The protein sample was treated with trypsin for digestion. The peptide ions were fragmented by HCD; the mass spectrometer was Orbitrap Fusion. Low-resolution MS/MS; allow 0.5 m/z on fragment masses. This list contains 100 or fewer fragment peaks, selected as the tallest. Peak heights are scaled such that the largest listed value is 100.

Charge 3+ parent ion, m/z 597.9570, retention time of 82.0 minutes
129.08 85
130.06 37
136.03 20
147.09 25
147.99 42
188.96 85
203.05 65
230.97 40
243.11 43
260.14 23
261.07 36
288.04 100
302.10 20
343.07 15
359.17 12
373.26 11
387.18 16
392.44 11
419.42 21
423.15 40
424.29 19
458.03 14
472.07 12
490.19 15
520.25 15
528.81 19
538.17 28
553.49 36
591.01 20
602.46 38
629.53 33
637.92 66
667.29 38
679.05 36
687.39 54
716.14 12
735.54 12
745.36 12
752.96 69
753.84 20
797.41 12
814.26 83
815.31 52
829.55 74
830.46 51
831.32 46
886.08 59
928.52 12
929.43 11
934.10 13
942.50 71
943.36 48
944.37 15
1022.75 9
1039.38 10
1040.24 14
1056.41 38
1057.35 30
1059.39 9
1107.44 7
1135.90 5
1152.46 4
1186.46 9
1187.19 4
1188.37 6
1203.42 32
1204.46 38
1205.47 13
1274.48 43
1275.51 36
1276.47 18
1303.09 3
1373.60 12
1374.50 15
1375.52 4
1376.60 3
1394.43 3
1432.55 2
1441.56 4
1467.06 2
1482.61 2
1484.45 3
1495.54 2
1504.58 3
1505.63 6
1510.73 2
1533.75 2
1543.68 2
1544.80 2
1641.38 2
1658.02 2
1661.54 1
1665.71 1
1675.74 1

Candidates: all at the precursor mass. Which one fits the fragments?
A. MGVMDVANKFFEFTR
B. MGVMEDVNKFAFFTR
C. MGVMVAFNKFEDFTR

Option C: MGVMVAFNKFEDFTR. How many b and y ions match? 10 for A, 9 for B and 21 for C.

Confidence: 0.99
Ions assigned:
423.15,y3
538.17,y4
667.29,y5
814.26,y6
942.50,y7
472.07,y7++
1056.41,y8
528.81,y8++
1203.42,y9
602.46,y9++
1274.48,y10
637.92,y10++
1373.60,y11
687.39,y11++
1504.58,y12
752.96,y12++
188.96,b2
288.04,b3
1039.38,y8-NH3
1186.46,y9-NH3
1107.44,b10-H2O
260.14,a3
490.19,a5 or b9++
815.31,y6 iso1
943.36,y7 iso1
1057.35,y8 iso1
1275.51,y10 iso1